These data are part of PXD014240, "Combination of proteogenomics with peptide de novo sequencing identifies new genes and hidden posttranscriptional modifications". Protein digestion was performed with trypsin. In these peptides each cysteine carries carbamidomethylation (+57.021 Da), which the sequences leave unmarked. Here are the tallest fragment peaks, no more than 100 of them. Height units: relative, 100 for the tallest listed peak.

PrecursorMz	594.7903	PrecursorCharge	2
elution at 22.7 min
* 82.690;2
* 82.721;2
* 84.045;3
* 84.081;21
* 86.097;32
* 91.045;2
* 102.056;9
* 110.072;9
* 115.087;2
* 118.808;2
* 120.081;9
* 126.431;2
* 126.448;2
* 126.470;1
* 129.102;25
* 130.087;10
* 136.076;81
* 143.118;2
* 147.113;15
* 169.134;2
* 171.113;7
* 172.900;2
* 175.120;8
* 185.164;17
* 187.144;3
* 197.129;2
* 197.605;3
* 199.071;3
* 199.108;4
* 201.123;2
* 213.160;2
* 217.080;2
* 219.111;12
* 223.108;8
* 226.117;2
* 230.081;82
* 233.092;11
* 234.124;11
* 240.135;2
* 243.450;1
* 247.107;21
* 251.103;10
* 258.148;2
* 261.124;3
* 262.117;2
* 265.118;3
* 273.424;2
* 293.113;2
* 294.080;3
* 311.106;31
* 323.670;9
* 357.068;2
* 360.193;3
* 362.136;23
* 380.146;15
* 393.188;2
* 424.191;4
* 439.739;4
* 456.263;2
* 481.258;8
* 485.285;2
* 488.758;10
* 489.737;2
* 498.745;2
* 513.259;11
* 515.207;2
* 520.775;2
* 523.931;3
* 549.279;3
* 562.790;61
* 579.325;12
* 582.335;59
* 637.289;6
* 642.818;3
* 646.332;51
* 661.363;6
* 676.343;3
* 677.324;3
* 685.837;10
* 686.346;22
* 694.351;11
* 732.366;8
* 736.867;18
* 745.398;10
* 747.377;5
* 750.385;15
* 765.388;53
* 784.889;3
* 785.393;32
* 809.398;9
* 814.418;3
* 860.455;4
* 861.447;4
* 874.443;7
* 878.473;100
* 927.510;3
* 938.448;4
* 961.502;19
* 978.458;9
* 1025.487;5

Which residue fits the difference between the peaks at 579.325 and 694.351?
With a residue mass of 115.027, aspartate (D) matches the gap of 115.026.

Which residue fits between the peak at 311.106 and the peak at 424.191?
A gap of 113.085 fits leucine or isoleucine (L/I), residue mass 113.084.

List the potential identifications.
#1 YM[Oxidation]IADRFEK | high

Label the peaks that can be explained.
  84.045 immonium E-H2O
  84.081 immonium K-NH3
  86.097 immonium L/I
  102.056 immonium E
  120.081 immonium F
  129.102 y(1)-H2O
  130.087 y(1)-NH3
  136.076 immonium Y
  147.113 y(1)
  247.107 b(2)-CH4SO
  258.148 y(2)-H2O
  311.106 b(2)
  360.193 b(3)-CH4SO
  424.191 b(3)
  439.739 y(7)^2+
  481.258 y(8)-CH4SO^2+
  513.259 y(8)^2+
  562.790 precursor-CH4SO^2+
  579.325 y(4)
  676.343 y(5)-H2O
  677.324 y(5)-NH3
  694.351 y(5)
  747.377 y(6)-H2O
  765.388 y(6)
  860.455 y(7)-H2O
  861.447 y(7)-NH3
  878.473 y(7)
Looks chimeric with: YSEYPGVAM[Oxidation]R, 2+, precursor 594.77. Ions: y(1) 175.120, b(2) 251.103, b(3) 380.146, y(3) 393.188, y(5) 549.279, y(6) 646.332, y(7) 809.398